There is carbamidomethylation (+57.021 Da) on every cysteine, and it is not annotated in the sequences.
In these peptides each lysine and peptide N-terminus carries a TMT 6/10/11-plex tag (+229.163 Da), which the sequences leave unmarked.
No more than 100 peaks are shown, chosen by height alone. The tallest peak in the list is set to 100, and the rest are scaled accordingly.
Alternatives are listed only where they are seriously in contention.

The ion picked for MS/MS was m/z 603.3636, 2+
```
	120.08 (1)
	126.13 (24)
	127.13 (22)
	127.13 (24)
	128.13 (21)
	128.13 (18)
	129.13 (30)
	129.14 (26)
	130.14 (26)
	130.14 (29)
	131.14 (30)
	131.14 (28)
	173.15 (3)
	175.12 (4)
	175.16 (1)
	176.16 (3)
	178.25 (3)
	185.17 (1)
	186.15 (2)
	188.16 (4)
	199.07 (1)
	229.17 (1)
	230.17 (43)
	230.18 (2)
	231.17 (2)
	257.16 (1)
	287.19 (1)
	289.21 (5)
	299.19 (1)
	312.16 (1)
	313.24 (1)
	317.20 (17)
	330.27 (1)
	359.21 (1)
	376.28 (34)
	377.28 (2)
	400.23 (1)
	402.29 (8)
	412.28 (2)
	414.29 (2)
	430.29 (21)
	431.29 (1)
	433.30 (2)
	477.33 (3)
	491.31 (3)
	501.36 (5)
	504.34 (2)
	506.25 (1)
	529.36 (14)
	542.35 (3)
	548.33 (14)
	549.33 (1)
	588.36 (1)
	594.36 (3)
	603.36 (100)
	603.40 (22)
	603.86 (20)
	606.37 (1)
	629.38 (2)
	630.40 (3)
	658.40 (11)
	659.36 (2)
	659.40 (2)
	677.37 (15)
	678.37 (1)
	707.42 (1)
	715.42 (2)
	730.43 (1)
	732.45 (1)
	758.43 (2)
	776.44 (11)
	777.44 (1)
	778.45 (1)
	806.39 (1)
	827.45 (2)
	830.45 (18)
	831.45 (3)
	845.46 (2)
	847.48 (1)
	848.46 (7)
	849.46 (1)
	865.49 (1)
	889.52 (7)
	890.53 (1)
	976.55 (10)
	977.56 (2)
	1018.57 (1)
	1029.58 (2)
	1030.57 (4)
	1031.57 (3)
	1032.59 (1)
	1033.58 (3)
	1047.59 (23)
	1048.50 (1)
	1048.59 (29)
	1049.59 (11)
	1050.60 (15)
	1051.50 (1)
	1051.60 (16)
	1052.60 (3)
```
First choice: SLVEGDK (confidence 0.70); alternatively SIVEGDK (confidence 0.25)
Mass alone cannot separate the I and L versions.
Peak labels (best match): 376.28 is y1, 491.31 is y2, 548.33 is y3, 677.37 is y4, 776.44 is y5, 889.52 is y6, 317.20 is b1, 430.29 is b2, 529.36 is b3, 658.40 is b4, 715.42 is b5, 830.45 is b6, 659.36 is y4-H2O, 758.43 is y5-H2O, 412.28 is b2-H2O, 289.21 is a1, 402.29 is a2, 501.36 is a3, 630.40 is a4, 594.36 is precursor-H2O++, 603.36 is precursor++, 230.17 is tag ion, 126.13 is tag reporter, 127.13 is tag reporter, 127.13 is tag reporter, 128.13 is tag reporter, 128.13 is tag reporter, 129.13 is tag reporter, 129.14 is tag reporter, 130.14 is tag reporter, 130.14 is tag reporter, 131.14 is tag reporter, 131.14 is tag reporter, 231.17 is tag ion M+1, 377.28 is y1 M+1, 431.29 is b2 M+1, 549.33 is y3 M+1, 603.86 is precursor++ M+1, 659.40 is b4 M+1, 678.37 is y4 M+1, 777.44 is y5 M+1, 831.45 is b6 M+1, 890.53 is y6 M+1

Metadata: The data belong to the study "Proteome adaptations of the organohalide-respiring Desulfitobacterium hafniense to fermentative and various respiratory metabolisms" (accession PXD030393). The material is from Desulfitobacterium hafniense DCB-2. Sample details: strain: DCB-2; material: cells; extract: OFF-Gel peptide fraction; fraction: 02. Proteolysis: trypsin. Acquisition details: instrument Orbitrap Fusion Lumos, fragmentation HCD.